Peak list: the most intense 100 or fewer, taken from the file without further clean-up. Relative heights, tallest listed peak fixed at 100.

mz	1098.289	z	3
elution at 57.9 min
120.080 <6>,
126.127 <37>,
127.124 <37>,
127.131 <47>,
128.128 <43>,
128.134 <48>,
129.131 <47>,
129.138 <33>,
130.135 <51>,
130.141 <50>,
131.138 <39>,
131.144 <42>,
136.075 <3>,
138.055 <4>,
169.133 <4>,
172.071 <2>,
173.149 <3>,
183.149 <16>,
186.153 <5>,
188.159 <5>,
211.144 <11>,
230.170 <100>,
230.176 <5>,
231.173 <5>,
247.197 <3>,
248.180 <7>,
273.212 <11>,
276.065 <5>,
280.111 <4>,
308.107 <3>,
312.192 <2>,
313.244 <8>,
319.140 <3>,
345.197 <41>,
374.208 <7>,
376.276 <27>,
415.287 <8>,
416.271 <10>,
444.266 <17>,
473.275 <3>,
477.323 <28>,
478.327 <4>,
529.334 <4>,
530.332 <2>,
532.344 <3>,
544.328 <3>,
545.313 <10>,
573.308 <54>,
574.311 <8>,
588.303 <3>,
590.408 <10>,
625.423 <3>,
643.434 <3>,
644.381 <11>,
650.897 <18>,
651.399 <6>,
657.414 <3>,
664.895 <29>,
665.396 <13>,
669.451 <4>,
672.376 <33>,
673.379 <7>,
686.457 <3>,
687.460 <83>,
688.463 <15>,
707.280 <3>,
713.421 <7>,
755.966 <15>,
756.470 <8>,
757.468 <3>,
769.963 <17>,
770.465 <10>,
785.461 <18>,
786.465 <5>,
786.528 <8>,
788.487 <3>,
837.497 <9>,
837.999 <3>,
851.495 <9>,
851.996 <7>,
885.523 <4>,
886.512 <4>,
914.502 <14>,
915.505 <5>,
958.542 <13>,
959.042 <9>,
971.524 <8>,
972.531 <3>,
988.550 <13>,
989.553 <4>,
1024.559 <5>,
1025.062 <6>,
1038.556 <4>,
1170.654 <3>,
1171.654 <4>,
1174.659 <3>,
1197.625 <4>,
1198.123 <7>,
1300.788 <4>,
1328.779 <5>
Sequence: [+229.1629]-DVEVLEGK[+229.1629]PIYVDC[+57.0215]FGNLVPLTK[+229.1629], probability 0.99
Chemical formula: C143[13C]12H249N30[15N]3O42S; Calculated mass: 3291.8397 Da; Bond coverage: 19 of 22; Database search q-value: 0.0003; Order taken from the database: V12-D13, F15-N17
Explained peaks: 120.080 (Imm-F), 126.127 (tag reporter), 127.124 (tag reporter), 127.131 (tag reporter), 128.128 (tag reporter), 128.134 (tag reporter), 129.131 (tag reporter), 129.138 (tag reporter), 130.135 (tag reporter), 130.141 (tag reporter), 131.138 (tag reporter), 131.144 (tag reporter), 136.075 (Imm-Y), 172.071 (internal-GN), 183.149 (internal-PI-28), 211.144 (internal-PI), 230.170 (whole tag), 231.173 (whole tag+i), 276.065 (internal-DC[+57.0215]), 280.111 (internal-C[+57.0215]F-28), 308.107 (internal-C[+57.0215]F), 312.192 (internal-PLT), 319.140 (internal-FGN), 345.197 (b1), 374.208 (internal-PIY), 376.276 (y1), 415.287 (internal-GK[+229.1629]), 416.271 (a2), 444.266 (b2), 473.275 (internal-PIYV), 477.323 (y2), 478.327 (y2+i), 544.328 (internal-EGK[+229.1629]), 545.313 (a3), 573.308 (b3), 574.311 (b3+i), 588.303 (internal-PIYVD), 590.408 (y3), 625.423 (internal-GK[+229.1629]PI), 644.381 (a4), 657.414 (internal-LEGK[+229.1629]), 664.895 (b8^2), 665.396 (b8^2+i), 669.451 (y4-18), 672.376 (b4), 673.379 (b4+i), 687.460 (y4), 688.463 (y4+i), 713.421 (b9^2), 757.468 (a5), 769.963 (b10^2), 770.465 (b10^2+i), 785.461 (b5), 786.465 (b5+i), 786.528 (y5), 851.495 (b11^2), 851.996 (b11^2+i), 886.512 (a6), 914.502 (b6), 915.505 (b6+i), 958.542 (b13^2), 959.042 (b13^2+i), 971.524 (b7), 972.531 (b7+i), 1038.556 (b14^2), 1197.625 (b17^2), 1198.123 (b17^2+i), 1300.788 (a8), 1328.779 (b8)

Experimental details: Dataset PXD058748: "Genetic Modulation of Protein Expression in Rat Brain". Taxon: Rattus norvegicus. Sample conditions: material: whole brain. Peptides were produced with trypsin as the protease. The instrument in this experiment was Orbitrap Fusion; ions were fragmented by HCD.